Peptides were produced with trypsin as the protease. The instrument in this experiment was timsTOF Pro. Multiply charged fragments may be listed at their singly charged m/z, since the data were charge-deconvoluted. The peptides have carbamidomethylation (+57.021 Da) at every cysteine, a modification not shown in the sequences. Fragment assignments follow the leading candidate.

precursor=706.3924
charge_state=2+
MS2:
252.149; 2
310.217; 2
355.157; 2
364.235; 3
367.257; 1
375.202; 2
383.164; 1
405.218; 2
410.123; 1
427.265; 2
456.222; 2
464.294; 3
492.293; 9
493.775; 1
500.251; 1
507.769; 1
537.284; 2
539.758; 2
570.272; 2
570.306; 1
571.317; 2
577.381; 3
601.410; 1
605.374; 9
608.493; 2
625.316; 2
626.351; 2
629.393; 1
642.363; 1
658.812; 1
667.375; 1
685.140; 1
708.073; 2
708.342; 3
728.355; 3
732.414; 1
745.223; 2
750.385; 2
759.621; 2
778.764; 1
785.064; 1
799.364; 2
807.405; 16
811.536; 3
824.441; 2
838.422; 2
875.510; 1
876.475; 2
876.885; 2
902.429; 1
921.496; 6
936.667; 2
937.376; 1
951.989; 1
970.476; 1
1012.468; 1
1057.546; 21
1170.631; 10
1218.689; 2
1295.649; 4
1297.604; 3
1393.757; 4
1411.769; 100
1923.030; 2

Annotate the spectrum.
537.284: y5; 750.385: y7; 807.405: y8; 1057.546: y10; 1170.631: y11; 642.363: y12^2; 492.293: b5; 605.374: b6; 875.510: b9; 464.294: a5; 577.381: a6; 1411.769: p; 364.235: internal ILH; 375.202: internal VGFA

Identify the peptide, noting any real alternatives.
  AGILHLGNVGFASR (99%)

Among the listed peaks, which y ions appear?
y5, y7, y8, y10, y11 and y12.

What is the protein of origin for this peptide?
Unconventional myosin-Va (Myo5a, Q99104), residues 330 to 343.